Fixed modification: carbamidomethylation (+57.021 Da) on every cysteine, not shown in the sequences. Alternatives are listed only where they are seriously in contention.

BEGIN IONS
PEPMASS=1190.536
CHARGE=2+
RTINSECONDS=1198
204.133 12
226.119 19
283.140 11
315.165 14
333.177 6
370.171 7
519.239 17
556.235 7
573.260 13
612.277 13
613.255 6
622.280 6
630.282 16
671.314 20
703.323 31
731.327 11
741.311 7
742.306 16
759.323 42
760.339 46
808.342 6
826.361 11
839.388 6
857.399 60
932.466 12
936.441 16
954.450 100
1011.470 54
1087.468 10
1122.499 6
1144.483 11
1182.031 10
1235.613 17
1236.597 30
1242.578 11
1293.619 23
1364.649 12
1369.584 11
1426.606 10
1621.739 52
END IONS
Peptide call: GESGNKGEP[+15.9949]GSAGPQGPPGPSGEEGK
Assignment confidence: 70%
Measured neutral mass: 2379.057 Da
Peak labels: y2 (204.133), y3 (333.177), y5 (519.239), y7 (703.323), y8 (760.339), y9 (857.399), y10 (954.450), y11 (1011.470), y13 (1236.597), y14 (1293.619), y15 (1364.649), y18 (1621.739), b6 (573.260), b7 (630.282), b8 (759.323), b12 (1087.468), b13 (1144.483), b15 (1369.584), b16 (1426.606), y3-H2O (315.165), y10-H2O (936.441), y12-NH3 (1122.499), b6-NH3 (556.235), b7-H2O (612.277), b7-NH3 (613.255), b8-H2O (741.311), b8-NH3 (742.306), a8 (731.327), parent-NH3++ (1182.031), internal-PQ (226.119), internal-GPQ (283.140)

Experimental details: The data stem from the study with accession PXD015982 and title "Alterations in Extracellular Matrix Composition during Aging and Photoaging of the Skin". The sample was taken from Homo sapiens. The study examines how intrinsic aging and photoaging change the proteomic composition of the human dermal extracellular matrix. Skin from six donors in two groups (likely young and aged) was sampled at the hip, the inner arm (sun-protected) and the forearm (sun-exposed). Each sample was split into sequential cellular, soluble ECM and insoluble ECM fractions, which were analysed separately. The sample: material: skin, inner arm (sun-protected). Proteins were proteolysed with trypsin. What were the spectra measured on? LTQ Orbitrap Velos.